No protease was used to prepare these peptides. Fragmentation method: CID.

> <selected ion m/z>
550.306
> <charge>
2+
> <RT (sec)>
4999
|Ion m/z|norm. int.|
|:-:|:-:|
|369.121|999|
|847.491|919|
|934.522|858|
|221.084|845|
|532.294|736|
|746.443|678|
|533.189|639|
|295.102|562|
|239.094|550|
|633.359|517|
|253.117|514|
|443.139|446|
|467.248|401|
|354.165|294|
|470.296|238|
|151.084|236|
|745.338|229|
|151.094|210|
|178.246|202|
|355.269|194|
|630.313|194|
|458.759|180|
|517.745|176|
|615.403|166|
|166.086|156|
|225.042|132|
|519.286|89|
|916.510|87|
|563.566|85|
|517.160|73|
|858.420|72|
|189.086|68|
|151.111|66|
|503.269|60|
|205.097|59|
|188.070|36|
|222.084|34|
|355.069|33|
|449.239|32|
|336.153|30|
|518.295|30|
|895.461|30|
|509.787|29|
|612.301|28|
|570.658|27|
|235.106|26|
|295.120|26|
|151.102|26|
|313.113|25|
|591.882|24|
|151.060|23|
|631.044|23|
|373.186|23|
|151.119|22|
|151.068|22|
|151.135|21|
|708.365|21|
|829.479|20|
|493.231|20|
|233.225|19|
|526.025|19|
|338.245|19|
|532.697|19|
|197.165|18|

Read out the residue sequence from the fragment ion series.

The neutral mass is 1098.597 Da for the 2+ precursor at m/z 550.306.

Reading the y ions from the C-terminus, with water plus a proton (19.018) as the start:
y1 166.086: +147.068 = F
y2 253.117: +87.031 = S
y3 354.165: +101.048 = T
y4 467.248: +113.083 = L/I
y5 630.313: +163.065 = Y
y6 745.338: +115.025 = D
y7 858.420: +113.082 = L/I
MH+ - last y ion: 241.18 = a gap that could be K + L/I

b ions, from the N-terminus, starting at a proton (1.007):
b 355.269: +354.262 = an unread stretch
b 470.296: +115.027 = D
b 633.359: +163.063 = Y
b 746.443: +113.084 = L/I
b 847.491: +101.048 = T
b 934.522: +87.031 = S
From the end of the b ladder to the whole peptide (MH+, less water): 147.07 = F

From these steps alone: <241.18>LDYLTSF. Mass does not tell L from I, so L stands for either.

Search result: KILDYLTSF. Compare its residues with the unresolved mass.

241.18: KI, 241.179 by calculation
Its calculated mass is 1098.596 Da, and the precursor gives 1098.597.

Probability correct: 0.99
Fragment matches:
y1	166.086
int. TS	189.086
y2-H2O	235.106
y2	253.117
y3-H2O	336.153
b3-NH3	338.245
y3	354.165
b3	355.269
y4-H2O	449.239
b8-H2O++	458.759
y4	467.248
b4	470.296
int. DYLT	493.231
y5-H2O	612.301
y5	630.313
b5	633.359
y6	745.338
b6	746.443
b7-H2O	829.479
b7	847.491
y7	858.420
b8-H2O	916.510
b8	934.522